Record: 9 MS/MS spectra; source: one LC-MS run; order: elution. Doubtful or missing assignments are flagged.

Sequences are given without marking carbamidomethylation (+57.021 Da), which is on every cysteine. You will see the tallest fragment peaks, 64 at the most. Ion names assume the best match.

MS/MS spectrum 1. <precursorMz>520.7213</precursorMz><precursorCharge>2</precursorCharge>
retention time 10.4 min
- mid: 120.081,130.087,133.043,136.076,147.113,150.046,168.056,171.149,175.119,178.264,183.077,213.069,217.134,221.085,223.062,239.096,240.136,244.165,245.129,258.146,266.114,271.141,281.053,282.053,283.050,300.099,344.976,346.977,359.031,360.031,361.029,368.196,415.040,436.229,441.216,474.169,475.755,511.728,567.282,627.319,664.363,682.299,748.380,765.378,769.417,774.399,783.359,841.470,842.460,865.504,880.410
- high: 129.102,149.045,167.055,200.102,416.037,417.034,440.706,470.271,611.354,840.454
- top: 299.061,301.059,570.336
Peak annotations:
129.102  y1-18
130.087  y1-17
133.043  a1
136.076  imm(Y)
147.113  y1
258.146  y2-18
440.706  y7^2+
474.169  b4
511.728  p-18^2+
567.282  y4
682.299  y5
783.359  y6
880.410  y7
Best match: CPTDYQEK, probability 90%
Elemental formula: C43H65N11O17S; Share of listed intensity explained: 15%; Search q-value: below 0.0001; Taxon: Mus musculus; Residues the ladder does not order: Y5-E7

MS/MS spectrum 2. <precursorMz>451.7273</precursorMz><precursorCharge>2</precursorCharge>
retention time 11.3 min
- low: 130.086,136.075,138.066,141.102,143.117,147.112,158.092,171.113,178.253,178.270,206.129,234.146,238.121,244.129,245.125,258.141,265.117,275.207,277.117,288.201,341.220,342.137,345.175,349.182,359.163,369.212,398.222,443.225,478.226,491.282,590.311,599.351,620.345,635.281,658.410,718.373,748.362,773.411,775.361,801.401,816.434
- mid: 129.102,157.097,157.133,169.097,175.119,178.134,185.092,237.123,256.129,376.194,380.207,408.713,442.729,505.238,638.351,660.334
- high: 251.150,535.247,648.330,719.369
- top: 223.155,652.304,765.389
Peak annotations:
158.092  y1-17
175.119  y1
223.155  a2
245.125  y2-17
251.150  b2
277.117  int(FE)
359.163  y3-17
376.194  y3
380.207  b3-18
398.222  b3
505.238  y4
635.281  y5-17
652.304  y5
748.362  y6-17
765.389  y6
Best match: HLFENSR, probability 99%
Elemental formula: C39H59N13O12; Share of listed intensity explained: 49%; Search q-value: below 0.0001; Taxon: Mus musculus; Residues the ladder does not order: N5-S6

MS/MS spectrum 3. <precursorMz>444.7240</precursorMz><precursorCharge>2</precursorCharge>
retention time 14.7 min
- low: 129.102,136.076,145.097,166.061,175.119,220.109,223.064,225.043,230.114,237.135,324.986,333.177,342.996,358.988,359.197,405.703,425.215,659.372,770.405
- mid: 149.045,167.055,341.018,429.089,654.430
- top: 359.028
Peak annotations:
145.097  a2
175.119  y1
359.197  y3
Best match: TAELDPSR, probability 90%
Elemental formula: C36H61N11O15; Share of listed intensity explained: 2%; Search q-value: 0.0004; Taxon: Mus musculus; Residues the ladder does not order: T1-D5, P6-S7

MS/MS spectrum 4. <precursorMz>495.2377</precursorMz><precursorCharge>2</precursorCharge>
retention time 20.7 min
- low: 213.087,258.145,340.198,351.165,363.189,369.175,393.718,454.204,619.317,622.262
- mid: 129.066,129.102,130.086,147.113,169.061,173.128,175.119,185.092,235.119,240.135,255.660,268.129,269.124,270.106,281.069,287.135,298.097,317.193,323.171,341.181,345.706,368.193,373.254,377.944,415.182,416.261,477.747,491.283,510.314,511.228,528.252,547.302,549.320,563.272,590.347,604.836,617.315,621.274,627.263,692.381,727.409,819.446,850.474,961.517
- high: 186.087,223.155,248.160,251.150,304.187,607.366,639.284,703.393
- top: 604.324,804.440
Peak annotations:
129.102  y1-18
130.086  y1-17
147.113  y1
270.106  a2
298.097  b2
692.381  y6
Best match: CHPGFIMK, probability 75%
Another precursor seems to contribute: HLPSTEPDPHVVR (3+), giving y1 175.119, b2 251.150, y3 373.254, y4 510.314, y5 607.366, y7 819.446

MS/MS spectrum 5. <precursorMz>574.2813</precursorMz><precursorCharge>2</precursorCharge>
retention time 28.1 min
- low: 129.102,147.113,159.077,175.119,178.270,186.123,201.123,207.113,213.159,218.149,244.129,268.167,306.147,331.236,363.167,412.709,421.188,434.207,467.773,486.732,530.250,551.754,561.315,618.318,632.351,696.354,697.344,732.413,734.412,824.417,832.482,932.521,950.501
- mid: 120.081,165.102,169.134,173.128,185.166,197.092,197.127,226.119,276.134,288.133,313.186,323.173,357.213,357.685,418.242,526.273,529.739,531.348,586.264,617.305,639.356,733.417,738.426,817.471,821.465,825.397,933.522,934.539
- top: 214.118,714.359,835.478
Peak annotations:
120.081  imm(F)
129.102  y1-18
147.113  y1
159.077  b2
244.129  y2-17
288.133  b3-18
306.147  b3
323.173  int(QPP)
357.685  y6^2+
363.167  int(SFQ)
421.188  y3
434.207  b4
486.732  y8-17^2+
530.250  y9-17^2+
617.305  y5
697.344  y6-17
714.359  y6
825.397  y7-17
Best match: ASFQPPVCNK, probability 99%
Elemental formula: C50H78N14O15S; Share of listed intensity explained: 35%; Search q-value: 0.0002; Taxon: Mus musculus; Residues the ladder does not order: A1-S2, P6-V7, C8-N9
Another precursor seems to contribute: VNVPVIGGHAGK (2+), giving b2 214.118, b3 313.186, y6 526.273, y7 639.356, y8 738.426, y9 835.478

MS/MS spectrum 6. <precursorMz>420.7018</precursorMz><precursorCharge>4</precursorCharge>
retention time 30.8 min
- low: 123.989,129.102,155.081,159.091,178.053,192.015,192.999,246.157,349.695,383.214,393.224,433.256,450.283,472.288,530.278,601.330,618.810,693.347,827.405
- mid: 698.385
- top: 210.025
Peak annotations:
159.091  imm(W)
246.157  y2
383.214  y3
530.278  y4
618.810  y10^2+
693.347  y5
Best match: EAGWKDGDKYFHAR, probability 90%
Elemental formula: C76H106N22O22; Share of listed intensity explained: 5%; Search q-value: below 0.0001; Taxon: Mus musculus; Residues the ladder does not order: E1-W4, K5-K9, A13-R14
Another precursor seems to contribute: KALHIPESLPR (3+), giving b4 450.283, y4 472.288, y5 601.330, y6 698.385

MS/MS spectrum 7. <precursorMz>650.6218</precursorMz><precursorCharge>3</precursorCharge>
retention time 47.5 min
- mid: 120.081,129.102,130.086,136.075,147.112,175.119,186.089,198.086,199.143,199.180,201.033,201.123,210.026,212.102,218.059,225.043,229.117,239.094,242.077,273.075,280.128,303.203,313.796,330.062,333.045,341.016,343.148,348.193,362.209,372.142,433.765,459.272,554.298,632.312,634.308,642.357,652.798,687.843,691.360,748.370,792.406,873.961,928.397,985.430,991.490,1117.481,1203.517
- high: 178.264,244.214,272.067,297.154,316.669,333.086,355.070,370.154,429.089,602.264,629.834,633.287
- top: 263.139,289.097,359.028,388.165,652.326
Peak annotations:
120.081  imm(F)
129.102  y1-18
130.086  y1-17
147.112  y1
218.059  b2
297.154  y5-18^2+
333.086  b3
602.264  y10^2+
652.798  y11^2+
748.370  y6
1203.517  y10
Best match: GCDLISTPDQDHTDFTK, probability 90%
Elemental formula: C81H124N22O32S; Share of listed intensity explained: 13%; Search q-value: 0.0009; Taxon: Mus musculus; Residues the ladder does not order: G1-C2, L4-S6, P8-D11, H12-T16

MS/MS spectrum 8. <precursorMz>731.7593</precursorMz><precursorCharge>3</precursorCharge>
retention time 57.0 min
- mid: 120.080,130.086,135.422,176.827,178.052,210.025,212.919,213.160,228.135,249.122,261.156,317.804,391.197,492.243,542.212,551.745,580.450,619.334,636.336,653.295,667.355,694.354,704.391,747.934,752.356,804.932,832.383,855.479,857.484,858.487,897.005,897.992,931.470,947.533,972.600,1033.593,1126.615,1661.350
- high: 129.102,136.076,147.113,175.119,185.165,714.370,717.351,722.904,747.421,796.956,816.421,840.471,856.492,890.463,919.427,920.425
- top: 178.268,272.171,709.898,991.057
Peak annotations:
175.119  y1
185.165  a2
213.160  b2
709.898  y12-18^2+
747.421  y13^2+
796.956  y14^2+
816.421  b16-18^2+
840.471  y15^2+
897.005  y16^2+
947.533  y17^2+
972.600  y8
991.057  y18^2+
Best match: VISTLSVGVDHLALDEIKKR, probability 90%
Elemental formula: C97H169N27O30; Share of listed intensity explained: 32%; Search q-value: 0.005; Taxon: Mus musculus; Residues the ladder does not order: V1-I2, G8-L12, A13-K19

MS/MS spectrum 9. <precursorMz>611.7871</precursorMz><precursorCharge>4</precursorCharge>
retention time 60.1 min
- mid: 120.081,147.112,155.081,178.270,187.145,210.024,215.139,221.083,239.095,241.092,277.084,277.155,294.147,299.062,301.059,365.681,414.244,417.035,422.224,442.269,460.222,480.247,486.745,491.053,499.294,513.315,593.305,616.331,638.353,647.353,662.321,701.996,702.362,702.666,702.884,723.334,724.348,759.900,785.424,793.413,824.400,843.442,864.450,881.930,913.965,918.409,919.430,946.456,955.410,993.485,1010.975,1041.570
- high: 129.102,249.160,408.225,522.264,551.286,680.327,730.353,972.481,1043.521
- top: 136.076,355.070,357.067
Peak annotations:
120.081  imm(F)
129.102  y1-18
136.076  imm(Y)
147.112  y1
249.160  a2
277.155  b2
638.353  y5
723.334  y17^3+
759.900  y12^2+
785.424  y6
881.930  y14^2+
946.456  y15^2+
1010.975  y16^2+
1041.570  y8
Best match: YLM[+15.9949]EEDEDAYKKQFSQYIK, probability 99%
Elemental formula: C110H162N24O37S; Share of listed intensity explained: 20%; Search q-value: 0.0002; Taxon: Mus musculus; Residues the ladder does not order: Y1-L2, D6-E7, D8-K11, K12-Q13, S15-I18
Another precursor seems to contribute: TIRPM[+15.9949]DIEAIEASVM[+15.9949]K (3+), giving b2 215.139, y2 294.147, y4 480.247, y5 551.286, y6 680.327, b6 730.353, y7 793.413, b7 843.442, y8 864.450, b8 972.481, y9 993.485, b9 1043.521

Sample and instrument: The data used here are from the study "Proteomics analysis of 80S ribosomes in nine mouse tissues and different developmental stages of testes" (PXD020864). The material is from Mus musculus. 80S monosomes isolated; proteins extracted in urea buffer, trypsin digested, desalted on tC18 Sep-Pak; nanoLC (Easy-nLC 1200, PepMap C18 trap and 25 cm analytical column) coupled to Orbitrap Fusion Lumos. Conditions of this sample: material: kidney; time: adult; extract: 80S ribosome (monosome) proteins. Cleavage enzyme: trypsin. Measured on Orbitrap Fusion Lumos (HCD).